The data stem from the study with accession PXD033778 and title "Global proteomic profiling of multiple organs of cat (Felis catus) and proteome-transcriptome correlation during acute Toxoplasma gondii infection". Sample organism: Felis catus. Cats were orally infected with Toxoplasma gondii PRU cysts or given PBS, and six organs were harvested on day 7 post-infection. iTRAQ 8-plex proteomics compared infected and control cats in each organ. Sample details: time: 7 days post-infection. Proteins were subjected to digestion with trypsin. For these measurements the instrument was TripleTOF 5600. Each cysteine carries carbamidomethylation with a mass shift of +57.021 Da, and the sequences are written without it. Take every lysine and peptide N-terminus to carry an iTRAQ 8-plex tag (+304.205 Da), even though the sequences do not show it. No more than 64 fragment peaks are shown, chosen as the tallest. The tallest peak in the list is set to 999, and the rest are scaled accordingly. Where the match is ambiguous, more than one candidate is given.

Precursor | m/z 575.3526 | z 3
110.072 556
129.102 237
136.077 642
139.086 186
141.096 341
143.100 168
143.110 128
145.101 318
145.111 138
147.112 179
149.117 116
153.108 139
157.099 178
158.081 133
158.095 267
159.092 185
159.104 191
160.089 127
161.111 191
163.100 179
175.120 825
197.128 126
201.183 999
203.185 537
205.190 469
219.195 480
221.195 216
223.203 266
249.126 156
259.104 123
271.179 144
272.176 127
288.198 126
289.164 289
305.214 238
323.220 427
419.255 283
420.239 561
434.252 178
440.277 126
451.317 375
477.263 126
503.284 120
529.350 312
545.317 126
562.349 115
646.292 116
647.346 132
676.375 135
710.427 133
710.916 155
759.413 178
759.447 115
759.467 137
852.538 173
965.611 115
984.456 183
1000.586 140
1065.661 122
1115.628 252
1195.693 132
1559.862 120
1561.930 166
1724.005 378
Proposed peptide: DKLTELQLR, secure, 99%
Modified residues: only the fixed ones
Molecular formula: C62[13C]14H134N20[15N]2O22
Mass error: -5.4 ppm
Explained intensity: 20%
Bond coverage: 6 of 8
Source protein: GOLD domain-containing protein (TMED4, A0ABI7XRY0)
Taxon: Felis catus
Precursor neutral mass: 1723.036 Da
Fragment assignments:
m/z 158.095: y1-NH3
m/z 175.120: y1
m/z 271.179: y2-NH3
m/z 288.198: y2
m/z 305.214: tag ion
m/z 420.239: b1
m/z 529.350: y4
m/z 710.427: b7-NH3 2+
m/z 759.447: y6
m/z 852.538: b2
m/z 965.611: b3
m/z 1195.693: b5